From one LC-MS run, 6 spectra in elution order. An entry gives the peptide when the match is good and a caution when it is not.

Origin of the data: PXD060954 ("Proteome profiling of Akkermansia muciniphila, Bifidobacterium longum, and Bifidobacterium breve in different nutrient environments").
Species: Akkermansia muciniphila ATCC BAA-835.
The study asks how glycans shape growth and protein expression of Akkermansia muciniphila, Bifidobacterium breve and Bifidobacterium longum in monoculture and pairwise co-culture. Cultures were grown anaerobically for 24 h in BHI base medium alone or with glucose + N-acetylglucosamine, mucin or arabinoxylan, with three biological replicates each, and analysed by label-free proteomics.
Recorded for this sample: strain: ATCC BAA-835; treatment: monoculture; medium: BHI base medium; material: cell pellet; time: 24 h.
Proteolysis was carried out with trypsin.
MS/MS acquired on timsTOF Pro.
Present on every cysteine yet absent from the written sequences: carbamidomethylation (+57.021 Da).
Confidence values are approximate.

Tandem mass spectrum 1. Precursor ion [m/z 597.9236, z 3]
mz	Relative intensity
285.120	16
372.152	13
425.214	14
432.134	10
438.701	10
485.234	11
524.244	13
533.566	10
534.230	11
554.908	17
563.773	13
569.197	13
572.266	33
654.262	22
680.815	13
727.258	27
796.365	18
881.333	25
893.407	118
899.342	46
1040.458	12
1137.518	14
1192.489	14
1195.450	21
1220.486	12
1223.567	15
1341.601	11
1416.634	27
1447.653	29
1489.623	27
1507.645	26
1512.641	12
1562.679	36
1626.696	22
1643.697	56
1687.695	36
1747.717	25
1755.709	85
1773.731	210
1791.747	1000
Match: N[+0.9840]NDSHSAATPSHSISHE [more likely than not]; alternatively NN[+0.9840]DSHSAATPSHSISHE [less likely]
The peaks do not settle the modification site.
Protein match: Amino acid permease-associated region (Amuc_0037, B2UL95) | Location: 478-494 | Species: Akkermansia muciniphila
Labelled peaks, taking the likeliest candidate: 285.120 [y2]; 372.152 [y3]; 425.214 [internal SHSI]; 432.134 [b4]; 485.234 [y4]; 524.244 [y10-H2O++]; 569.197 [b5]; 572.266 [y5]; 654.262 [b13++]; 680.815 [y13++]; 727.258 [b7]; 796.365 [y7]; 881.333 [b9-H2O]; 893.407 [y8]; 899.342 [b9]; 1192.489 [a12]; 1220.486 [b12]; 1223.567 [y12]; 1447.653 [y14]; 1489.623 [b15-H2O]; 1507.645 [b15]; 1562.679 [y15]; 1626.696 [b16-H2O]; 1791.747 [precursor]

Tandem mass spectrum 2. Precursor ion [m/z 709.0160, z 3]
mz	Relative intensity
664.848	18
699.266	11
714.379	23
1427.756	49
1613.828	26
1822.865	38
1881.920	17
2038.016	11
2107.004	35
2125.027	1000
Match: DKD[-18.0106]GNWVTSVRPTTPADQR [less likely]; alternatively D[-18.0106]KDGNWVTSVRPTTPADQR [less likely]
The peaks do not settle the modification site.
Labelled peaks, taking the likeliest candidate: 664.848 [y12++]; 714.379 [y13++]; 1427.756 [y13]; 1613.828 [y14]; 1822.865 [b17]; 1881.920 [y17]; 2125.027 [precursor]

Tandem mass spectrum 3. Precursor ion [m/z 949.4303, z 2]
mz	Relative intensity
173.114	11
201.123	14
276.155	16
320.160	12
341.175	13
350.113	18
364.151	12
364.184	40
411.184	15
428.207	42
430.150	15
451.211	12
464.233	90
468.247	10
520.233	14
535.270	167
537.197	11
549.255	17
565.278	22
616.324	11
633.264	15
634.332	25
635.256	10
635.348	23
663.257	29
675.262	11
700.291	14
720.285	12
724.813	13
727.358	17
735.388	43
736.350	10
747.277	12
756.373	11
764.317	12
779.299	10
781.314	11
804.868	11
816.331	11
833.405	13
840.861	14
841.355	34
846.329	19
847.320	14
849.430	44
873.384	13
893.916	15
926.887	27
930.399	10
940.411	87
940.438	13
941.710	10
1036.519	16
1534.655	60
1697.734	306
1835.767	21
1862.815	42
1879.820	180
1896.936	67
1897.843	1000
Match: TVYSNDGGS[-18.0106]WNTVASTEK [more likely than not]; alternatively TVYSND[-18.0106]GGSWNTVASTEK [less likely]
The peaks do not settle the modification site.
Protein match: Outer membrane autotransporter barrel domain protein (Amuc_0687, B2UPY9) | Location: 316-333 | Species: Akkermansia muciniphila
Labelled peaks, taking the likeliest candidate: 201.123 [b2]; 276.155 [y2]; 364.184 [b3]; 451.211 [b4]; 464.233 [y4]; 535.270 [y5]; 616.324 [y6-H2O]; 634.332 [y6]; 663.257 [b6-NH3]; 720.285 [b7-NH3]; 735.388 [y7]; 840.861 [y16-NH3++]; 846.329 [b9-NH3]; 849.430 [y8]; 940.438 [precursor-H2O++]; 1534.655 [y15]; 1697.734 [y16]; 1897.843 [precursor]

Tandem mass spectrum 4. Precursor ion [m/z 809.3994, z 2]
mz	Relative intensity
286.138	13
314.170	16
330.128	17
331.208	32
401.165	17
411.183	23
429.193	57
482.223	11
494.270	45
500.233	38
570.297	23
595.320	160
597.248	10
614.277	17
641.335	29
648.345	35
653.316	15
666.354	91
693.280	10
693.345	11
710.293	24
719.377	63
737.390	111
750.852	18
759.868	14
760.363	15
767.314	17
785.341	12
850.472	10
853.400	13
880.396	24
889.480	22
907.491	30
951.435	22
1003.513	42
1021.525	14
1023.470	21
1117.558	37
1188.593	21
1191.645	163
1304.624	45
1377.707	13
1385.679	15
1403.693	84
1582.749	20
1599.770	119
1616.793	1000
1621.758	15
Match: VDVDAN[-17.0265]NGLAATYGVR [about even]; alternatively VDVDANN[-17.0265]GLAATYGVR [less likely]
The peaks do not settle the modification site.
Labelled peaks, taking the likeliest candidate: 286.138 [internal VDA]; 314.170 [b3]; 330.128 [internal DVD]; 331.208 [y3]; 401.165 [internal DVDA]; 411.183 [b4-H2O]; 429.193 [b4]; 482.223 [b5-H2O]; 494.270 [y4]; 500.233 [b5]; 595.320 [y5]; 597.248 [b6]; 648.345 [y6-H2O]; 666.354 [y6]; 693.280 [b7-H2O]; 693.345 [y14-H2O++]; 719.377 [y7-H2O]; 737.390 [y7]; 750.852 [y15-H2O++]; 759.868 [y15++]; 760.363 [y15++ M+1]; 850.472 [y8]; 889.480 [y9-H2O]; 907.491 [y9]; 1003.513 [y10-H2O]; 1021.525 [y10]; 1023.470 [b11]; 1304.624 [y13]; 1385.679 [y14-H2O]; 1403.693 [y14]

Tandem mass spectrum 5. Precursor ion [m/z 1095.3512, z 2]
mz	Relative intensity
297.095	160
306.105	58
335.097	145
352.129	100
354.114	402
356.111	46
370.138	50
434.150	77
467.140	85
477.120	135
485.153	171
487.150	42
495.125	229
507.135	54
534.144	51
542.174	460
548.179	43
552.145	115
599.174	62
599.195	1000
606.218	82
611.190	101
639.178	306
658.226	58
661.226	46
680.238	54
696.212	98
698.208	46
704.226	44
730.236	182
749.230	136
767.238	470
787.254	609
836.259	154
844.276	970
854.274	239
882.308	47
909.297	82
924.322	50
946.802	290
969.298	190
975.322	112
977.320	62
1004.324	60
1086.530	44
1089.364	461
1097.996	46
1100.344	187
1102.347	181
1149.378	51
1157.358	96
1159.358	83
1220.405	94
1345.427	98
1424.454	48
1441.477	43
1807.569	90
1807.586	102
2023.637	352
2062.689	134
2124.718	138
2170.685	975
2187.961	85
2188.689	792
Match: SCSCGSGASDMGGMGGMGGMGMM[+15.9949] isolated at M+1 [highly likely]
Share of listed intensity explained: 72% | Protein match: Chaperonin GroEL (groEL, B2UKV8) | Location: 528-550 | Species: Akkermansia muciniphila
Labelled peaks: 297.095 [y2]; 335.097 [b3]; 354.114 [y3]; 467.140 [y4-H2O]; 477.120 [b4-H2O]; 485.153 [y4]; 495.125 [b4]; 534.144 [b5-H2O]; 542.174 [y5]; 552.145 [b5]; 599.195 [y6]; 611.190 [a6]; 639.178 [b6]; 696.212 [b7]; 730.236 [y7]; 749.230 [b8-H2O]; 767.238 [b8]; 787.254 [y8]; 836.259 [b9-H2O]; 844.276 [y9]; 854.274 [b9]; 969.298 [b10]; 975.322 [y10]; 1089.364 [y12]; 1100.344 [b11]; 1157.358 [b12]; 1220.405 [y13]; 1345.427 [b14]; 1441.477 [b16-H2O]; 2023.637 [b22]; 2188.689 [precursor]

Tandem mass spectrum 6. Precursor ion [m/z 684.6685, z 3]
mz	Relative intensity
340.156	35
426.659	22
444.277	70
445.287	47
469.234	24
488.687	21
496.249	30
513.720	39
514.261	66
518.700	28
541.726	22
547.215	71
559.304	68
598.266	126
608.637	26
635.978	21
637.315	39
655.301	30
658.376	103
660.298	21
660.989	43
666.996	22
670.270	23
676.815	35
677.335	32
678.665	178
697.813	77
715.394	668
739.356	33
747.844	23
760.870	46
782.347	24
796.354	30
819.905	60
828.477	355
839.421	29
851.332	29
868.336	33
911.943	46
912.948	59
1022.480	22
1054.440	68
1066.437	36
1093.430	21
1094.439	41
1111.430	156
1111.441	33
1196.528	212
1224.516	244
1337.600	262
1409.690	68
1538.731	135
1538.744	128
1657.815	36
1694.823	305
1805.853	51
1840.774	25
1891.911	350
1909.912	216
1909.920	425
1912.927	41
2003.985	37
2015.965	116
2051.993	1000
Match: AASQGVEGSGWGILGVDPISK and an aluminium ion in place of three protons (+23.958 Da), position not fixed by the fragments [highly likely]
Protein match: Superoxide dismutase (Amuc_1592, B2ULM5) | Location: 129-149 | Species: Akkermansia muciniphila
Labelled peaks: 340.156 [b4-H2O]; 444.277 [y4]; 496.249 [b6-H2O]; 514.261 [b6]; 559.304 [y5]; 658.376 [y6]; 660.989 [y20+++]; 678.665 [precursor-H2O+++]; 715.394 [y7]; 760.870 [y15-H2O++]; 828.477 [y8]; 868.336 [b10]; 911.943 [y18++]; 1093.430 [b12-H2O]; 1111.441 [b12]; 1196.528 [a13]; 1224.516 [b13]; 1337.600 [b14]; 1538.744 [y15]; 1694.823 [y17]; 1805.853 [y18-NH3]; 1891.911 [y19-H2O]; 1909.920 [y19]; 2051.993 [precursor]